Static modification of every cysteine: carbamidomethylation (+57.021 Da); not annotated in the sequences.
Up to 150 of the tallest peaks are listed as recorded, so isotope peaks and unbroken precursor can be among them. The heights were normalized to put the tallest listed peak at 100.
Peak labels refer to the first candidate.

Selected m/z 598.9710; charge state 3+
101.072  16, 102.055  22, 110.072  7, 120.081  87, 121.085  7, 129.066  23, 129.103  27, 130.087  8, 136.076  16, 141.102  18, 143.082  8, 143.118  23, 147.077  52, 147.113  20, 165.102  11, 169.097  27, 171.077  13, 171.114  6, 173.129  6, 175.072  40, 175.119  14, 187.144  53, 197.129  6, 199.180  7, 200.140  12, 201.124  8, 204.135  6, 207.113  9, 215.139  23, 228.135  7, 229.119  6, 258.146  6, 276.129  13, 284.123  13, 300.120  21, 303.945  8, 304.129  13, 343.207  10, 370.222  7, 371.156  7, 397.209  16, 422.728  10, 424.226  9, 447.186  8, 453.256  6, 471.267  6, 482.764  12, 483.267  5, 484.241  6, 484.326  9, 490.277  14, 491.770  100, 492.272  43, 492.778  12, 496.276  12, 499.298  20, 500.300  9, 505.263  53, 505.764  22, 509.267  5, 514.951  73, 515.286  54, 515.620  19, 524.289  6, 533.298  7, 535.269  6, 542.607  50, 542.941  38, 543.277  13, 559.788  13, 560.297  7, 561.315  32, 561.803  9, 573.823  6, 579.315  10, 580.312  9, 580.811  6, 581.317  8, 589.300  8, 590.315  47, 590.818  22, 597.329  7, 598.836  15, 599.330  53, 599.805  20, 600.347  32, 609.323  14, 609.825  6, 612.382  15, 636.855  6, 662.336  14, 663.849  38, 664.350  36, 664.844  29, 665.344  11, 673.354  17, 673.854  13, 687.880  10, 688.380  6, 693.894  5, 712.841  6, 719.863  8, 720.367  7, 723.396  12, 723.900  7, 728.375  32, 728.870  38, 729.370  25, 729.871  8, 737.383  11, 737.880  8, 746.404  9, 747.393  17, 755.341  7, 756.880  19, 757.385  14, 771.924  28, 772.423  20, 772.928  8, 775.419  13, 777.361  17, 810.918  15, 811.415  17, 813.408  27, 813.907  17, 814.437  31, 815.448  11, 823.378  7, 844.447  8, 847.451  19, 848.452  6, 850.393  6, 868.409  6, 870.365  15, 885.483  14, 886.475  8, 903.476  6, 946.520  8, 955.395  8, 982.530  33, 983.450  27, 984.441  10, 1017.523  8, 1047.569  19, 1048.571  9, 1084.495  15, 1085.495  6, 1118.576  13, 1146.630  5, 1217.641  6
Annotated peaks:
120.081: imm. F
515.286: y(4)-H2O
147.077: a(2)
175.072: b(2)
728.870: y(12)-NH3²⁺
728.375: y(12)-H2O²⁺
129.103: y(1)-H2O
729.370: y(12)-NH3²⁺ isotope
102.055: imm. E
147.113: y(1)
673.354: y(11)²⁺
811.415: y(13)²⁺ isotope
101.072: imm. Q
810.918: y(13)²⁺
609.323: y(10)²⁺
662.336: y(5)
775.419: y(6)
673.854: y(11)²⁺ isotope
1118.576: y(9)
304.129: b(3)-H2O
559.788: y(9)²⁺
737.383: y(12)²⁺
130.087: y(1)-NH3
1017.523: y(8)
737.880: y(12)²⁺ isotope
729.871: y(12)-NH3²⁺ 2nd isotope
533.298: y(4)
121.085: imm. F isotope
609.825: y(10)²⁺ isotope
258.146: y(2)-H2O
1217.641: y(10)
903.476: y(7)
509.267: y(8)²⁺
Leading candidate: SSFQQVTNQLEEKEK
Certainty: 90%
PTMs: none
Molecular formula: C76H123N21O29
Matched intensity: 25%
Cleavages seen: 11 of 14
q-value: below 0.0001
Source protein: Golgin subfamily A member 4 (Golga4, Q91VW5)
Location: 1305-1319
Taxon: Mus musculus
Measured neutral mass: 1793.891 Da
Order not fixed by the main ion series: E12-E14
Probably co-isolated: TIPASDLPQVR [z=2] - y(1) 175.119, b(2) 215.139, y(4) 499.298, y(5) 612.382, y(8) 885.483, y(9) 982.530

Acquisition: The sample originates from Mus musculus. Proximal and distal colonic epithelium of healthy wild-type mice were compared using a combined metabolomics, lipidomics and proteomics workflow. Each colon region was sampled from four mice in three biopsies each. The proteomics data are label-free. Sample conditions: genotype: wild type; health: healthy. enzyme=trypsin. Recorded with HCD fragmentation (instrument: Q Exactive HF-X).